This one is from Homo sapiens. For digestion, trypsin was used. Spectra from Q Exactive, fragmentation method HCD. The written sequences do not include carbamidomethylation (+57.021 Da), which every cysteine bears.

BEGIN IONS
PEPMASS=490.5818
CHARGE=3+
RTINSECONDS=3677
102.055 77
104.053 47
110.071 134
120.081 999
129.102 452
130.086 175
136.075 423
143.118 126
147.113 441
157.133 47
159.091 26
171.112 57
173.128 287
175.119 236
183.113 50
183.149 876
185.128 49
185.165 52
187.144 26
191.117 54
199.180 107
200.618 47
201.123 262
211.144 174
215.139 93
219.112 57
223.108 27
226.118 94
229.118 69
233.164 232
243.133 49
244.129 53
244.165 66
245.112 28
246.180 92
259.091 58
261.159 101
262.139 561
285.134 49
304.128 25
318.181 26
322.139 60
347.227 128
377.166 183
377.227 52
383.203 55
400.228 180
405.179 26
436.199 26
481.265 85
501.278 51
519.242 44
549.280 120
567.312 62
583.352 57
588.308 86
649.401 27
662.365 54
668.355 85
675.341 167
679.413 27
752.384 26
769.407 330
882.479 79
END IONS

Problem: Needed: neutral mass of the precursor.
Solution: The m/z less the proton mass (1.00728), all multiplied by 3, is 1468.724 Da.

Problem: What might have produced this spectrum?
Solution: FLEEYLSSTPQR
Match probability: 0.99

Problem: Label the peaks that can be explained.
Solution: 175.119 (y1), 400.228 (y3), 200.618 (y3²⁺), 501.278 (y4), 588.308 (y5), 675.341 (y6), 261.159 (b2), 519.242 (b4), 383.203 (y3-NH3), 233.164 (a2), 102.055 (imm(E)), 120.081 (imm(F)), 136.075 (imm(Y))

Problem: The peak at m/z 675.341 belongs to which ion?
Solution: m/z 675.341 is y6: the last 6 residues (SSTPQR), charge 1+.